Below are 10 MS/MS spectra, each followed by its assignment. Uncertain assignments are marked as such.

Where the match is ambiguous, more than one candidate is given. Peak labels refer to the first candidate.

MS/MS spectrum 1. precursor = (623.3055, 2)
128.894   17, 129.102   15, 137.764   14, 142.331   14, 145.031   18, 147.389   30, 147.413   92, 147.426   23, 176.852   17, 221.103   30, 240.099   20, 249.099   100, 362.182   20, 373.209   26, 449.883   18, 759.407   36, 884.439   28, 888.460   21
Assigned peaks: 373.209 -> y3, 884.439 -> y7, 249.099 -> b2, 362.182 -> b3, 129.102 -> y1-H2O, 221.103 -> a2
Suggested sequence: (pyro)-QHLNIM(ox)HPEK (confidence 90%)

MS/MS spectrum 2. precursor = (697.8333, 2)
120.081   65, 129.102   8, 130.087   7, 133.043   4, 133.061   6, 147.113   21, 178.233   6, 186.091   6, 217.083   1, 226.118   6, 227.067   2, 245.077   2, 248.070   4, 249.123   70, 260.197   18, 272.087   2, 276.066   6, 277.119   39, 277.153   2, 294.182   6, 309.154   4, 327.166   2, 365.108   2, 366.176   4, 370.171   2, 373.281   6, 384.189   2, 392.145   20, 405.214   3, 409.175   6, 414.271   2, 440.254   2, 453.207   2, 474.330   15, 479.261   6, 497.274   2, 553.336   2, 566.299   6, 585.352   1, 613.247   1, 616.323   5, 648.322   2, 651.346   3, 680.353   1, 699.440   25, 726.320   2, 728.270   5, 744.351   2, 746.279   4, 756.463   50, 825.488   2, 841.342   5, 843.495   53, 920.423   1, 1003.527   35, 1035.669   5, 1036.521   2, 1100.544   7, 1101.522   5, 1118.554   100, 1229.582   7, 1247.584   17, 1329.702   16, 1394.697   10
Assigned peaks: 147.113 -> y1, 260.197 -> y2, 373.281 -> y3, 474.330 -> y4, 699.440 -> y6, 756.463 -> y7, 843.495 -> y8, 1003.527 -> y9, 1118.554 -> y10, 277.119 -> b2, 392.145 -> b3, 129.102 -> y1-H2O, 130.087 -> y1-NH3, 825.488 -> y8-H2O, 1100.544 -> y10-H2O, 1101.522 -> y10-NH3, 1229.582 -> y11-H2O, 249.123 -> a2, 217.083 -> int(ED-CO), 226.118 -> int(PQ), 227.067 -> int(ED-H2O), 245.077 -> int(ED), 248.070 -> int(C(cam)S), 276.066 -> int(DC(cam)), 309.154 -> int(PQT-H2O), 327.166 -> int(PQT), 370.171 -> int(SGPQ), 384.189 -> int(GPQT), 440.254 -> int(PQTI), 553.336 -> int(PQTIL), 120.081 -> F immonium, 133.043 -> C(cam) immonium
Suggested sequence: FEDC(cam)SGPQTILK (confidence 99%)

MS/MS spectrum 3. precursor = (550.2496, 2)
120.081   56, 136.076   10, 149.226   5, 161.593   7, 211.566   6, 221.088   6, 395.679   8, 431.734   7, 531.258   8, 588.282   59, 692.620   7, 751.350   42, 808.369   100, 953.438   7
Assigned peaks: 531.258 -> y4, 588.282 -> y5, 751.350 -> y6, 808.369 -> y7, 120.081 -> F immonium, 136.076 -> Y immonium
Suggested sequence: SGFGYGNQNR (confidence 90%)

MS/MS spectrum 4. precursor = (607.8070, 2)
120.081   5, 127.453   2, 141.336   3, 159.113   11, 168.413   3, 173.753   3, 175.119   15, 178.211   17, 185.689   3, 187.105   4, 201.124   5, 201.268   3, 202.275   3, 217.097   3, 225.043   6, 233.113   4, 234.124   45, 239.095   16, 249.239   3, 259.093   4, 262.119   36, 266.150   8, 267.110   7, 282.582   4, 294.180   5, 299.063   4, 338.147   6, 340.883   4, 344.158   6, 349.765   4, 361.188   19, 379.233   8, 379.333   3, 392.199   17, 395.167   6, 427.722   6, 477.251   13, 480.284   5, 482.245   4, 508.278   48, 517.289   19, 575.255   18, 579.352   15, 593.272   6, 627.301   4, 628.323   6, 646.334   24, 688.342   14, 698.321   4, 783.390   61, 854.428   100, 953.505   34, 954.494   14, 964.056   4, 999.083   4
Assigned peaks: 175.119 -> y1, 517.289 -> y4, 646.334 -> y5, 783.390 -> y6, 392.199 -> y6 2+, 854.428 -> y7, 427.722 -> y7 2+, 953.505 -> y8, 477.251 -> y8 2+, 262.119 -> b2, 361.188 -> b3, 698.321 -> b6, 628.323 -> y5-H2O, 344.158 -> b3-NH3, 234.124 -> a2, 267.110 -> int(HE), 338.147 -> int(AHE), 395.167 -> int(AHEG), 120.081 -> F immonium
Suggested sequence: NFVAHEGWVR (confidence 99%)

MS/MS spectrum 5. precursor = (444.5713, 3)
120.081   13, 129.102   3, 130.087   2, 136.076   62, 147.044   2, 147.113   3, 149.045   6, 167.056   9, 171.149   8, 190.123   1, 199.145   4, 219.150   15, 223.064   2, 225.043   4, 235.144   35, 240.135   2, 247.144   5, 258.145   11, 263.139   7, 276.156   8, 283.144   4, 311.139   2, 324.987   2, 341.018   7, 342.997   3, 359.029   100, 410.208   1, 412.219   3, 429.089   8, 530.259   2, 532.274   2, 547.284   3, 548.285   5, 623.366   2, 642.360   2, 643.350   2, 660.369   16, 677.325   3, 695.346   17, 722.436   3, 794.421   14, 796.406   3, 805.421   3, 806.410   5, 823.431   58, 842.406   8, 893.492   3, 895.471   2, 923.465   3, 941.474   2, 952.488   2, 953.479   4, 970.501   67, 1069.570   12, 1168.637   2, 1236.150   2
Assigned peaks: 147.113 -> y1, 276.156 -> y2, 547.284 -> y4, 660.369 -> y5, 823.431 -> y6, 412.219 -> y6 2+, 970.501 -> y7, 1069.570 -> y8, 1168.637 -> y9, 263.139 -> b2, 129.102 -> y1-H2O, 130.087 -> y1-NH3, 258.145 -> y2-H2O, 530.259 -> y4-NH3, 642.360 -> y5-H2O, 805.421 -> y6-H2O, 806.410 -> y6-NH3, 952.488 -> y7-H2O, 953.479 -> y7-NH3, 235.144 -> a2, 171.149 -> int(VV-CO), 199.145 -> int(VV), 219.150 -> int(VF-CO), 247.144 -> int(VF), 283.144 -> int(FY-CO), 311.139 -> int(FY), 410.208 -> int(VFY), 548.285 -> int(YIRD), 120.081 -> F immonium, 136.076 -> Y immonium
Suggested sequence: YVVFYIRDEK (confidence 99%)

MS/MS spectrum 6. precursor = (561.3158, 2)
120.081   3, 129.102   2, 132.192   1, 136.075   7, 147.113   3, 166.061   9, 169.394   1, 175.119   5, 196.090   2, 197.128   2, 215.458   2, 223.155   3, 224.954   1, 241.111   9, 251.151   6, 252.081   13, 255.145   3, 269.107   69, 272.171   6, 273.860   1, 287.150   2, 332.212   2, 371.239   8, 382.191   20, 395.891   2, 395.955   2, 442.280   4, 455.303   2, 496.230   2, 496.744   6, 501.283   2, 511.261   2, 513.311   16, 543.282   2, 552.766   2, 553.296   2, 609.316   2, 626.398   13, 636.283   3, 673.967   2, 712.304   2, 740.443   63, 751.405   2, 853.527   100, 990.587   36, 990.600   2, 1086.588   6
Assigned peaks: 175.119 -> y1, 272.171 -> y2, 371.239 -> y3, 442.280 -> y4, 513.311 -> y5, 626.398 -> y6, 740.443 -> y7, 853.527 -> y8, 990.587 -> y9, 269.107 -> b2, 382.191 -> b3, 496.230 -> b4, 609.316 -> b5, 751.405 -> b7, 255.145 -> y2-NH3, 241.111 -> a2, 197.128 -> int(VP), 223.155 -> int(HL-CO), 251.151 -> int(HL)
Suggested sequence: MHLNLAAVPR (confidence 99%)

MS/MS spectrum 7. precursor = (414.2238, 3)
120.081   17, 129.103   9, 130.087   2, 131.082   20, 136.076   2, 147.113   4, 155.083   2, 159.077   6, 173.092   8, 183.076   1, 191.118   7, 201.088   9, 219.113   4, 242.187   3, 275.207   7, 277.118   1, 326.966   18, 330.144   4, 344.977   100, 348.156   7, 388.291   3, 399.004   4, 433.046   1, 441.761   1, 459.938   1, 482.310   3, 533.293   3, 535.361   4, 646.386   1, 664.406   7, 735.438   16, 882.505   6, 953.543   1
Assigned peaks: 147.113 -> y1, 275.207 -> y2, 388.291 -> y3, 535.361 -> y4, 664.406 -> y5, 735.438 -> y6, 882.505 -> y7, 441.761 -> y7 2+, 953.543 -> y8, 159.077 -> b2, 129.103 -> y1-H2O, 130.087 -> y1-NH3, 646.386 -> y5-H2O, 533.293 -> y9-NH3 2+, 131.082 -> a2, 330.144 -> int(EAF-H2O), 348.156 -> int(EAF), 120.081 -> F immonium
Suggested sequence: SAEAFAEFIKK (confidence 99%)

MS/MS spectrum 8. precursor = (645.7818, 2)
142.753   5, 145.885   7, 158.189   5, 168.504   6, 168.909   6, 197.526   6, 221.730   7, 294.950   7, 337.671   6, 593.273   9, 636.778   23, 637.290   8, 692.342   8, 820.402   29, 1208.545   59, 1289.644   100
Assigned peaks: 593.273 -> y5, 692.342 -> y6, 820.402 -> y7, 337.671 -> y6-H2O 2+, 636.778 -> parent-H2O 2+
Suggested sequence: EM(ox)GHQVEMASR (confidence 90%)

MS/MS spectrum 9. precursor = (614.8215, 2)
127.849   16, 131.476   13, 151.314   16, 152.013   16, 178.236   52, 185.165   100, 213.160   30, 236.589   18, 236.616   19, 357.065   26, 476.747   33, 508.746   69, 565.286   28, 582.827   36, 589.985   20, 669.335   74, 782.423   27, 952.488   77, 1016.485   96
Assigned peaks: 669.335 -> y5, 782.423 -> y6, 1016.485 -> y8, 508.746 -> y8 2+, 565.286 -> y9 2+, 213.160 -> b2, 952.488 -> y8-CH4SO, 476.747 -> y8-CH4SO 2+, 185.165 -> a2, 582.827 -> parent-CH4SO 2+
Suggested sequence: VLSM(ox)LHEQQK (confidence 90%)

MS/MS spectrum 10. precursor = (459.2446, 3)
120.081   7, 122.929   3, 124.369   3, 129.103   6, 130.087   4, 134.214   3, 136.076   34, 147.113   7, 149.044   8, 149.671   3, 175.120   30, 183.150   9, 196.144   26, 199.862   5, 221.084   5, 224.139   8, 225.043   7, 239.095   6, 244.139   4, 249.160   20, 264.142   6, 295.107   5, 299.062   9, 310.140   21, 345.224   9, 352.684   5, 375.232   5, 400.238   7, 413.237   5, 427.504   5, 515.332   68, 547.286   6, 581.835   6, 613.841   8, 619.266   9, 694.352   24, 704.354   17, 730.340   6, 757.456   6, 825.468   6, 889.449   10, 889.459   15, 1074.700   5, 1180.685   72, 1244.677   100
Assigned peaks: 175.120 -> y1, 345.224 -> y3, 515.332 -> y5, 757.456 -> y7, 1244.677 -> y11, 619.266 -> b5, 310.140 -> b5 2+, 1180.685 -> y11-CH4SO, 613.841 -> y11-H2O 2+, 413.237 -> int(LEGL)
Suggested sequence: MSRPM(ox)LEGLVAR (confidence 65%); alternatively M(ox)SRPMLEGLVAR (confidence 25%)

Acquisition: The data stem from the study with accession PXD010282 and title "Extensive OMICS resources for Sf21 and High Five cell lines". Species listed for the study: Spodoptera frugiperda and Trichoplusia ni. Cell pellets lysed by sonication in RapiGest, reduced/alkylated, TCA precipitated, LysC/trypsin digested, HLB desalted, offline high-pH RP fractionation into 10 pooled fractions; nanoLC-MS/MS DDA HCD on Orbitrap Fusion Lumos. The enzyme used for digestion was trypsin. Fragment m/z values are singly charged equivalents where a charge could be assigned, and as recorded otherwise.